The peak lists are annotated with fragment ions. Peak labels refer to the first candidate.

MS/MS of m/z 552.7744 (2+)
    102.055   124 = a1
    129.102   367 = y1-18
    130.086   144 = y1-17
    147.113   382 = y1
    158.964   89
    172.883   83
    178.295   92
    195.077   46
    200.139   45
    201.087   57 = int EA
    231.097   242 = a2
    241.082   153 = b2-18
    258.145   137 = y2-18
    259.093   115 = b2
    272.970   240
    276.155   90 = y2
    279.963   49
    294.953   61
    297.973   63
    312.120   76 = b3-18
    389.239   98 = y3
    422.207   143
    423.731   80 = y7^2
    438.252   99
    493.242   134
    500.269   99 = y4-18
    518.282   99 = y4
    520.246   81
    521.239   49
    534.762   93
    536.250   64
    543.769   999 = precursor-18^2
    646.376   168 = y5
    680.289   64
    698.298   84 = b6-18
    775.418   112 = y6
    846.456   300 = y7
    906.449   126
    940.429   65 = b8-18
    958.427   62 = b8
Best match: EEAEKELEK
ID confidence: 0.99
PTMs: none | Elemental formula: C46H77N11O20 | Error: -0.3 ppm

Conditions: Species: Xenopus laevis. Recorded for this sample: material: egg extract replicating chromatin; fraction: band 02. The peptides result from digestion with trypsin. The instrument was Orbitrap Fusion Lumos.